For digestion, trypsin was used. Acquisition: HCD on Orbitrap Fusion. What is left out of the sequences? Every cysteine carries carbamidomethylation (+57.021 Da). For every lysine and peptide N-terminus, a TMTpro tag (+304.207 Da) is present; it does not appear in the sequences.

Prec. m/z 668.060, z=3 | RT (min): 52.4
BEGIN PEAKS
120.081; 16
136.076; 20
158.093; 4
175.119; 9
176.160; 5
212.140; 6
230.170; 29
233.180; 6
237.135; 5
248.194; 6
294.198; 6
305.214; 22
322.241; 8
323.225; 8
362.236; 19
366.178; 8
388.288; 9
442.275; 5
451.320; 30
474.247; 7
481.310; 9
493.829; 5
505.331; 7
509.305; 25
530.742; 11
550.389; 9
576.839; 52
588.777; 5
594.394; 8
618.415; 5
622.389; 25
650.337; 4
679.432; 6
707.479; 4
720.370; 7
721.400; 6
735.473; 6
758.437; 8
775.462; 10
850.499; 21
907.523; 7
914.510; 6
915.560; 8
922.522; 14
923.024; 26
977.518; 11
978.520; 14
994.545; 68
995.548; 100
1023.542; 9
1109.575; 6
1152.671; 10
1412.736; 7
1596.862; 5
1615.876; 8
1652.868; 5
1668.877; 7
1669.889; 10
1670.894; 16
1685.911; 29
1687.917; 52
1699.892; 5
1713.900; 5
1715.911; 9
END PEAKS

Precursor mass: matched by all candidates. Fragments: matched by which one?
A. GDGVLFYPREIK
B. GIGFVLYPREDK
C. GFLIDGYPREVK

C, i.e. GFLIDGYPREVK. Ion matches (b and y): 2 for A, 2 for B and 11 for C.

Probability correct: 0.99
What each peak is:
451.32,y1
550.39,y2
679.43,y3
1152.67,y7
576.84,y7^2
362.24,b1
509.31,b2
622.39,b3
735.47,b4
850.50,b5
907.52,b6
915.56,y5-17
481.31,a2
594.39,a3
707.48,a4
474.25,int GYPR
120.08,immonium F
136.08,immonium Y
305.21,whole tag